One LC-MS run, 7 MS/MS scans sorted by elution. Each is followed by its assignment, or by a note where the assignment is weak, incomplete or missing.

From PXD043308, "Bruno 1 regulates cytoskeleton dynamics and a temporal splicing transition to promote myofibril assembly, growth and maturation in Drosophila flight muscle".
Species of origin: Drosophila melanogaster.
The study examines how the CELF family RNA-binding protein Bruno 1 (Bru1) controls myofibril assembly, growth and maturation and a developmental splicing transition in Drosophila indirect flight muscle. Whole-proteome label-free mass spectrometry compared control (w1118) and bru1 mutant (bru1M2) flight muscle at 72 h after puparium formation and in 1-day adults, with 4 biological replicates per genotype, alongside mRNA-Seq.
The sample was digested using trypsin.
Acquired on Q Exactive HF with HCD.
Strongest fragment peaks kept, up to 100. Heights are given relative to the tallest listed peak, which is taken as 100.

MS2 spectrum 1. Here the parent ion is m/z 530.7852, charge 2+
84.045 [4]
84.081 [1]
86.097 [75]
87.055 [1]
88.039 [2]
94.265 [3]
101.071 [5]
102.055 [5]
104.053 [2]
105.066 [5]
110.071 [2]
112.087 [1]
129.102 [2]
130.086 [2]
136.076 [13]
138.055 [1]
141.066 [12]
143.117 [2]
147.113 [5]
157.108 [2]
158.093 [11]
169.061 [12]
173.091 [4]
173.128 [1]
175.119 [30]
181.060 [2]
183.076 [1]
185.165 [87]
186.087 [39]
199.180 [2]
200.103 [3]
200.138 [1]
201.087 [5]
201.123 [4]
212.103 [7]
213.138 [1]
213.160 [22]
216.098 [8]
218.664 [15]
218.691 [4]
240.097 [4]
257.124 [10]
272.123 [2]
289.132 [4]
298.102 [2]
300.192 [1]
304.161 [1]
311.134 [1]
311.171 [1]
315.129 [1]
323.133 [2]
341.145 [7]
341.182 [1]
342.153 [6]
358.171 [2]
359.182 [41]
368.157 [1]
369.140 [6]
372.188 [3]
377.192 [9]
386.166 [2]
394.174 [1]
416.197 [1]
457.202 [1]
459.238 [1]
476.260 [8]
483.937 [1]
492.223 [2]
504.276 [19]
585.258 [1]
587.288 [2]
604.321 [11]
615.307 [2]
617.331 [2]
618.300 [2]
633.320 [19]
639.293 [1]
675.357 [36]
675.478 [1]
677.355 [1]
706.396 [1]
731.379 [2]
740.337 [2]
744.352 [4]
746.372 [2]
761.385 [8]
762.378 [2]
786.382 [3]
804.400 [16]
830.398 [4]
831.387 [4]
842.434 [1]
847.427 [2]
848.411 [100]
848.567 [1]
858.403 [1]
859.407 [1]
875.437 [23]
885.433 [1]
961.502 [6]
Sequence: VISQQ[Deamidated]SLER (99%)
PTMs: deamidation on Q5
Cleavages seen: 7 of 8
What each peak is:
84.045 → imm E-H2O
86.097 → imm L/I
101.071 → imm Q
102.055 → imm E
112.087 → imm R-NH3
157.108 → y1-H2O
158.093 → y1-NH3
173.128 → internal IS-CO
175.119 → y1
185.165 → a2
201.123 → internal IS
213.160 → b2
216.098 → internal SQ
300.192 → b3
304.161 → y2
372.188 → y6-H2O²⁺
416.197 → y7-NH3²⁺
504.276 → y4
615.307 → y5-H2O
633.320 → y5
744.352 → y6-NH3
761.385 → y6
830.398 → y7-H2O
831.387 → y7-NH3
848.411 → y7
961.502 → y8

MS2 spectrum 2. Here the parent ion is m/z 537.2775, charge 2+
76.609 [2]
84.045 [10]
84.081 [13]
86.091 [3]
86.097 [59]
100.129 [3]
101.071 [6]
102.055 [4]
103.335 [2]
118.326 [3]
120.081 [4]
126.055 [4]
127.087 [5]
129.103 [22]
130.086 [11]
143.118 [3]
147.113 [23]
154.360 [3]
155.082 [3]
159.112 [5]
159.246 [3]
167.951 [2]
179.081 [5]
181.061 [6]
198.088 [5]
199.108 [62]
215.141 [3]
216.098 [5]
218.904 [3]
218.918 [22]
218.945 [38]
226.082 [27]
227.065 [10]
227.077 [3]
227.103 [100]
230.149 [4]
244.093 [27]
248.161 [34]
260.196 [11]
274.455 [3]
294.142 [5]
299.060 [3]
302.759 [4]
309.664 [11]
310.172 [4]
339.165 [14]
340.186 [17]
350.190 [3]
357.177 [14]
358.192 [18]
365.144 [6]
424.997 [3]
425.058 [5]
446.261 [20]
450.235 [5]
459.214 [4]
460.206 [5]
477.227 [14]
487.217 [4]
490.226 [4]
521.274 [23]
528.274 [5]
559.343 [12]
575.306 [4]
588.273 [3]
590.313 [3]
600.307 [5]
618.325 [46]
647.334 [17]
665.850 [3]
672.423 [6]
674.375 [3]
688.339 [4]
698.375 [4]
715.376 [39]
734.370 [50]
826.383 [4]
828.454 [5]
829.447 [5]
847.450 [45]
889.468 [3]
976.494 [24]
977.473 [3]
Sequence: PEISGLNDTK (99%)
PTMs: none
Cleavages seen: 8 of 9
What each peak is:
84.045 → imm E-H2O
84.081 → imm K-NH3
86.097 → imm L/I
102.055 → imm E
129.103 → y1-H2O
130.086 → y1-NH3
147.113 → y1
199.108 → a2
227.103 → b2
230.149 → y2-H2O
248.161 → y2
340.186 → b3
459.214 → y4-H2O
460.206 → y4-NH3
477.227 → y4
528.274 → prec-H2O²⁺
590.313 → y5
647.334 → y6
734.370 → y7
826.383 → b8
829.447 → y8-H2O
847.450 → y8
976.494 → y9

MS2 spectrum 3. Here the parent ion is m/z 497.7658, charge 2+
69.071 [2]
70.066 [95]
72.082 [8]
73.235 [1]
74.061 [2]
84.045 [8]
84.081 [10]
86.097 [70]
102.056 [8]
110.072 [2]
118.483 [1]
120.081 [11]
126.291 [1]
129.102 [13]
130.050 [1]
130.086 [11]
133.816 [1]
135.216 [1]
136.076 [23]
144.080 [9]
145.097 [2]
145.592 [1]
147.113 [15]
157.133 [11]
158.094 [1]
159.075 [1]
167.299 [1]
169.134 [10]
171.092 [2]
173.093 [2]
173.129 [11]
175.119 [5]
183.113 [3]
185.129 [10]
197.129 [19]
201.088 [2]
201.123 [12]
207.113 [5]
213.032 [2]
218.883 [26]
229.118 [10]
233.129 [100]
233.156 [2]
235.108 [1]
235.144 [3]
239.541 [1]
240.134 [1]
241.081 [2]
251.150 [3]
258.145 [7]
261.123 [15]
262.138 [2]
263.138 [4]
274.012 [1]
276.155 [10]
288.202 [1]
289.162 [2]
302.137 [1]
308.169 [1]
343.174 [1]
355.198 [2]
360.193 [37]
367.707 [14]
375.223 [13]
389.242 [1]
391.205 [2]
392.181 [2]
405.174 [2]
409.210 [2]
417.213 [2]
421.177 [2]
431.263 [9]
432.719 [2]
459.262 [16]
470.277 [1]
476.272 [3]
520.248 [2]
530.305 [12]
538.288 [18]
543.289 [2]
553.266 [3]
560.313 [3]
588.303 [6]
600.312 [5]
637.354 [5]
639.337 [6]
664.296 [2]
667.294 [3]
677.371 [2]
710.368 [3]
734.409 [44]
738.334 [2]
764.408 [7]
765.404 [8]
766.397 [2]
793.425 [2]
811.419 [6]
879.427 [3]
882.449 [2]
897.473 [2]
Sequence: PYPVYVEK (99%)
PTMs: none
Cleavages seen: 7 of 7
What each peak is:
70.066 → imm P
72.082 → imm V
84.045 → imm E-H2O
84.081 → imm K-NH3
102.056 → imm E
129.102 → y1-H2O
130.086 → y1-NH3
136.076 → imm Y
147.113 → y1
169.134 → internal PV-CO
197.129 → internal PV
201.123 → internal VE-CO
229.118 → internal VE
233.129 → a2
235.144 → internal VY-CO
258.145 → y2-H2O
261.123 → b2
263.138 → internal VY
276.155 → y2
360.193 → internal YPV
367.707 → y6²⁺
375.223 → y3
392.181 → internal YVE
459.262 → internal PVYV
538.288 → y4
588.303 → internal PVYVE
637.354 → y5
734.409 → y6
897.473 → y7

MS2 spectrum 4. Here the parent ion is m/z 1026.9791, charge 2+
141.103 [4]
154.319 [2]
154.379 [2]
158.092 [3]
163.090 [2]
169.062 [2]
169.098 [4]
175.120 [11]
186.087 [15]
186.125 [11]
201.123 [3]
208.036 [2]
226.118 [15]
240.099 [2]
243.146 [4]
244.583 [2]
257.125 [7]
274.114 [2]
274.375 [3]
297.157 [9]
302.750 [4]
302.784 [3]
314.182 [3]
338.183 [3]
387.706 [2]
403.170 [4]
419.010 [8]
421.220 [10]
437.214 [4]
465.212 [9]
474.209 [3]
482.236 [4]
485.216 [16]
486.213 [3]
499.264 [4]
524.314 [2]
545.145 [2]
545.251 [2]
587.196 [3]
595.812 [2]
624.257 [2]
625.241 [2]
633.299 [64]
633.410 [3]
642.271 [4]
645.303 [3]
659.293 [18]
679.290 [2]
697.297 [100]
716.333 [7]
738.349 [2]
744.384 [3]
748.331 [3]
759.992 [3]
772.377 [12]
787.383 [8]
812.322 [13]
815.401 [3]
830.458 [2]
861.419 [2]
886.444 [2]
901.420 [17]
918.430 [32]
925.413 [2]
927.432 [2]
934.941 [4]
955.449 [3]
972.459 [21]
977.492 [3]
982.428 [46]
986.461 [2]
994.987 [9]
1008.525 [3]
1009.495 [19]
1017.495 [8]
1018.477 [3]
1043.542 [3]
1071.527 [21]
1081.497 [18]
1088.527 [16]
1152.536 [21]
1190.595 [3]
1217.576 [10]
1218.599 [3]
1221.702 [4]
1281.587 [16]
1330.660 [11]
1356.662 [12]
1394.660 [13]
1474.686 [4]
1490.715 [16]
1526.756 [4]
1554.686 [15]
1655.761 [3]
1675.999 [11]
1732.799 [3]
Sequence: NAAGK[Carbamidomethyl]C[Carbamidomethyl]LEAVGLDPDM[Oxidation]YR (75%)
What each peak is:
158.092 → a2
169.062 → b2-NH3
175.120 → y1
186.087 → b2
240.099 → b3-NH3
243.146 → internal GK[Carbamidomethyl]
257.125 → b3
314.182 → internal AGK[Carbamidomethyl]
338.183 → y2
421.220 → y3-CH4SO
482.236 → b5-NH3
485.216 → y3
499.264 → b5
633.299 → y5-CH4SO
642.271 → b6-NH3
659.293 → b6
679.290 → y5-H2O
697.297 → y5
744.384 → a7
748.331 → y6-CH4SO
772.377 → b7
812.322 → y6
901.420 → b8
918.430 → y8-CH4SO
925.413 → y7
972.459 → b9
982.428 → y8
1017.495 → y9-CH4SO
1018.477 → prec-NH3²⁺
1071.527 → b10
1081.497 → y9
1152.536 → y10
1217.576 → y11-CH4SO
1281.587 → y11
1330.660 → y12-CH4SO
1356.662 → b13
1394.660 → y12
1554.686 → y13

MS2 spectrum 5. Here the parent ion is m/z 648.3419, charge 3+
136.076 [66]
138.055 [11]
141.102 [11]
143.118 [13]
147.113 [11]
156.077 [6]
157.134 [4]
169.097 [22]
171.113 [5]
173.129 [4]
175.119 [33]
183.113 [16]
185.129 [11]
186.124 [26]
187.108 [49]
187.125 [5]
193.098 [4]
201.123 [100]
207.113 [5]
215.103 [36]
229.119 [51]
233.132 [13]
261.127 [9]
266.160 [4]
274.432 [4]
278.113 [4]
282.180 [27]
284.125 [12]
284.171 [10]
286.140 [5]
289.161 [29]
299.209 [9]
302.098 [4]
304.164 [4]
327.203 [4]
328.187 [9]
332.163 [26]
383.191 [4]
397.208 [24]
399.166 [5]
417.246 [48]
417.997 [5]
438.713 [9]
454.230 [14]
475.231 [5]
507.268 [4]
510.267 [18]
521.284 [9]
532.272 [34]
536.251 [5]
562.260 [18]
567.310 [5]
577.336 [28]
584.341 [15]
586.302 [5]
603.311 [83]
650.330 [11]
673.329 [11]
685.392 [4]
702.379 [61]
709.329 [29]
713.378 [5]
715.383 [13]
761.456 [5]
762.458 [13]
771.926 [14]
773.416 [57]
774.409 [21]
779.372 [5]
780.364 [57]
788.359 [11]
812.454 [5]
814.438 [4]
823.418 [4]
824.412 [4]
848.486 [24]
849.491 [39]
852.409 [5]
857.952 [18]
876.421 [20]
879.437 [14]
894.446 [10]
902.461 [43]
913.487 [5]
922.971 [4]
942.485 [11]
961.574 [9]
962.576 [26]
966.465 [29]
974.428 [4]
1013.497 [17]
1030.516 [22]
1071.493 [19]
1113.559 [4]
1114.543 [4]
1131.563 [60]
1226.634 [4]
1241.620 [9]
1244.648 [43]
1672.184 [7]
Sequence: VEGDLK[Carbamidomethyl]LTQEAVADLER (90%)
PTMs: carbamidomethylation on K6
Cleavages seen: 15 of 16
What each peak is:
143.118 → internal AV-CO
171.113 → internal AV
175.119 → y1
201.123 → a2
229.119 → b2
286.140 → b3
299.209 → internal LK[Carbamidomethyl]
302.098 → internal EGD
304.164 → y2
417.246 → y3
521.284 → b9²⁺
532.272 → y4
603.311 → y5
702.379 → y6
715.383 → y12²⁺
771.926 → y13²⁺
773.416 → y7
812.454 → b7
857.952 → y15²⁺
902.461 → y8
1013.497 → y9-NH3
1030.516 → y9
1113.559 → y10-H2O
1114.543 → y10-NH3
1131.563 → y10
1226.634 → y11-H2O
1244.648 → y11

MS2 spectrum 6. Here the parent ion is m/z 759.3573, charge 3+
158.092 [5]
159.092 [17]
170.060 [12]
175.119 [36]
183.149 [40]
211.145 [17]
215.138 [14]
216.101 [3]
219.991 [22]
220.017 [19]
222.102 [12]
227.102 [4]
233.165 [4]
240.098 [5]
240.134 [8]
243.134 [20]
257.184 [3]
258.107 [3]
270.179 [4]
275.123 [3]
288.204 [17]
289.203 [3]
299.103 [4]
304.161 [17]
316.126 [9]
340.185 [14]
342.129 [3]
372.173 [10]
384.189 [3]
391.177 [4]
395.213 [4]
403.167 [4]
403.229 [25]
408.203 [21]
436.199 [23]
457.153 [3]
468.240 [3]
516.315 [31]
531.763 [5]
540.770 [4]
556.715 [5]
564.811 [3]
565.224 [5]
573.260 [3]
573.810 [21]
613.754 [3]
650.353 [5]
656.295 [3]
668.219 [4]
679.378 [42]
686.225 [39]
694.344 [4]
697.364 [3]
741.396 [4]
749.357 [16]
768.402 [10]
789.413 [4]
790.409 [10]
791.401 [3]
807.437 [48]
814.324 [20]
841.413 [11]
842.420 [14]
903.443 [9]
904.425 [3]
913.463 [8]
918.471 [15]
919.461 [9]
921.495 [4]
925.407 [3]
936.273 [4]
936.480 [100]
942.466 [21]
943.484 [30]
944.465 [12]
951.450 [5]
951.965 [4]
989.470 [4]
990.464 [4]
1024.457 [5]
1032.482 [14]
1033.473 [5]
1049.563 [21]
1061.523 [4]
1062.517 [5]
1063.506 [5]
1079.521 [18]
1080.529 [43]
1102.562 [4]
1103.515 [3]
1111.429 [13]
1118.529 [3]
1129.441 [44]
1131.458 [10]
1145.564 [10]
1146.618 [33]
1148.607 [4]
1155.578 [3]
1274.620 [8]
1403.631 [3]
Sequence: WEKPEDDGGDPIEQYLVER at M+1 (99%)
PTMs: none
Cleavages seen: 10 of 18
What each peak is:
158.092 → y1-NH3
159.092 → imm W
175.119 → y1
183.149 → internal PI-CO
211.145 → internal PI
215.138 → internal IE-CO
227.102 → internal PE
240.098 → internal EQ-H2O
243.134 → internal IE
258.107 → internal EQ
304.161 → y2
316.126 → b2
340.185 → internal PIE
342.129 → internal PED
395.213 → y6-H2O²⁺
403.229 → y3
457.153 → internal PEDD
516.315 → y4
556.715 → b10-NH3²⁺
564.811 → y9-H2O²⁺
565.224 → b10²⁺
573.810 → y9²⁺
613.754 → b11²⁺
679.378 → y5
790.409 → y6-NH3
807.437 → y6
918.471 → y7-H2O
919.461 → y7-NH3
936.480 → y7
1049.563 → y8
1111.429 → b10-H2O
1129.441 → b10
1146.618 → y9

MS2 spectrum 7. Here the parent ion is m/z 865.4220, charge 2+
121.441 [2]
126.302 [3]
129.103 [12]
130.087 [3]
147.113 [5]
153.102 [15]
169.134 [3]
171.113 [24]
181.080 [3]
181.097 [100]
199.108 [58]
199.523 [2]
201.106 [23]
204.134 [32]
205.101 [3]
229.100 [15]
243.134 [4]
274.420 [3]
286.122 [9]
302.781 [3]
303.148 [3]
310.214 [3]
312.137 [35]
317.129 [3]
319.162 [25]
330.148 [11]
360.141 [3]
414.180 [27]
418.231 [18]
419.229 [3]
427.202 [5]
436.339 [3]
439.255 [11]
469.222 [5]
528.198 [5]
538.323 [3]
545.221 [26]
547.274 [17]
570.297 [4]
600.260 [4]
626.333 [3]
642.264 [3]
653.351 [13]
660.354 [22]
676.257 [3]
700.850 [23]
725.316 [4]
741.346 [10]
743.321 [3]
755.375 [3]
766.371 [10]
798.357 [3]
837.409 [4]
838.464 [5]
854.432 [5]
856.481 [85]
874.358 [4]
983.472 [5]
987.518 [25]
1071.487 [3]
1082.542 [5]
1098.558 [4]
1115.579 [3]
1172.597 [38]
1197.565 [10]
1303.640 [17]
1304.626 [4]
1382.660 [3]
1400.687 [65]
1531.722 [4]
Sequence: PTMPMGQMPVLEVDGK (99%)
PTMs: none
Cleavages seen: 13 of 15
What each peak is:
129.103 → y1-H2O
130.087 → y1-NH3
147.113 → y1
171.113 → a2
181.097 → b2-H2O
199.108 → b2
201.106 → internal MP-CO
204.134 → y2
229.100 → internal MP
243.134 → internal LE
286.122 → internal PMG
310.214 → internal PVL
312.137 → b3-H2O
317.129 → internal MGQ
319.162 → y3
330.148 → b3
360.141 → internal MPM
414.180 → internal PMGQ
418.231 → y4
427.202 → b4
439.255 → internal PVLE
538.323 → internal PVLEV
545.221 → internal PMGQM
547.274 → y5
653.351 → internal PVLEVD
660.354 → y6
700.850 → y13²⁺
725.316 → b7-H2O
743.321 → b7
766.371 → y14²⁺
838.464 → y8-H2O
856.481 → y8
874.358 → b8
987.518 → y9
1098.558 → y10-NH3
1115.579 → y10
1172.597 → y11
1303.640 → y12
1400.687 → y13
1531.722 → y14